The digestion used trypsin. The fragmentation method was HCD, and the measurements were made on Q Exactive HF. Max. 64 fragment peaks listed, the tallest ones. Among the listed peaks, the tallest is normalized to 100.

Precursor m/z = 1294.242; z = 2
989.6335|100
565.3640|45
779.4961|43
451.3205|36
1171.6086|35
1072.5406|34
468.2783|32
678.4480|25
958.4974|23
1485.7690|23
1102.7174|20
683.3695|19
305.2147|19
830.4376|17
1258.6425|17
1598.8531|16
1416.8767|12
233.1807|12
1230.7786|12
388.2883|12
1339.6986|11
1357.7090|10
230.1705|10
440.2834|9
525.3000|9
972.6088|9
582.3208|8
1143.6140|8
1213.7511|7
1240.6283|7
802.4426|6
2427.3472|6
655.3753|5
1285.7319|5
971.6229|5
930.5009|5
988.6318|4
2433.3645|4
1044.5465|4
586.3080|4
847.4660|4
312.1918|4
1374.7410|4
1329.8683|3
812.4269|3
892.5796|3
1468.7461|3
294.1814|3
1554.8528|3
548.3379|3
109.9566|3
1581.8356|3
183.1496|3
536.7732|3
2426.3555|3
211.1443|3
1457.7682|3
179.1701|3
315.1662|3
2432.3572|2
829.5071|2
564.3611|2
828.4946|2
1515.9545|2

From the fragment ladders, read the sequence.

The 2+ precursor at m/z 1294.242 corresponds to a neutral mass of 2586.469 Da.

With water plus a proton (19.018) as the starting point, the y ladder from the C-terminus reads:
y1 451.3205: +432.3027 = K(+304.21)
y2 565.3640: +114.0435 = N
y3 678.4480: +113.0840 = L/I
y4 779.4961: +101.0481 = T
y5 892.5796: +113.0835 = L/I
y6 989.6335: +97.0539 = P
y7 1102.7174: +113.0839 = L/I
y8 1230.7786: +128.0612 = Q
y 1416.8767: +186.0981 = a mass that would fit W, or S + V
y 1515.9545: +99.0778 = V
Between the last y ion and the whole peptide (MH+): 1071.52 = residues not identified by this step

The b ladder begins at 1.007 (a proton) and is read from the N-terminus:
b1 468.2783: +467.2710 = Y with the terminal +304.21
b2 525.3000: +57.0217 = G
b3 582.3208: +57.0208 = G
b4 683.3695: +101.0487 = T
b5 830.4376: +147.0681 = F
b6 958.4974: +128.0598 = Q
b7 1072.5406: +114.0432 = N
b8 1171.6086: +99.0680 = V
b9 1258.6425: +87.0339 = S
b10 1357.7090: +99.0665 = V
b11 1485.7690: +128.0600 = Q
b12 1598.8531: +113.0841 = L/I

The matching peptide is [TMTpro]-YGGTFQNVSVQLPITLNK[TMTpro]; 2586.467 Da is its calculated mass. Note that the steps do not separate L from I.

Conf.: high, 99%
Marked peaks: internal LP-CO at 183.15, internal LP at 211.14, internal PIT-H2O at 294.18, intact tag at 305.21, internal PIT at 312.19, internal SVQ at 315.17, a1 at 440.28, y1 at 451.32, b1 at 468.28, b2 at 525.30, y2-NH3 at 548.34, y2 at 565.36, b3 at 582.32, a4 at 655.38, y3 at 678.45, b4 at 683.37, y4 at 779.50, a5 at 802.44, b5-H2O at 812.43, b5 at 830.44, y5 at 892.58, a6 at 930.50, b6 at 958.50, y6-H2O at 971.62, y6-NH3 at 972.61, y6 at 989.63, a7 at 1044.55, b7 at 1072.54, y7 at 1102.72, a8 at 1143.61, b8 at 1171.61, y8-NH3 at 1213.75, y8 at 1230.78, b9-H2O at 1240.63, b9 at 1258.64, precursor-NH3²⁺ at 1285.73, b10-H2O at 1339.70, b10 at 1357.71, y10 at 1416.88, a11 at 1457.77, b11-NH3 at 1468.75, b11 at 1485.77, y11 at 1515.95, b12-NH3 at 1581.84, b12 at 1598.85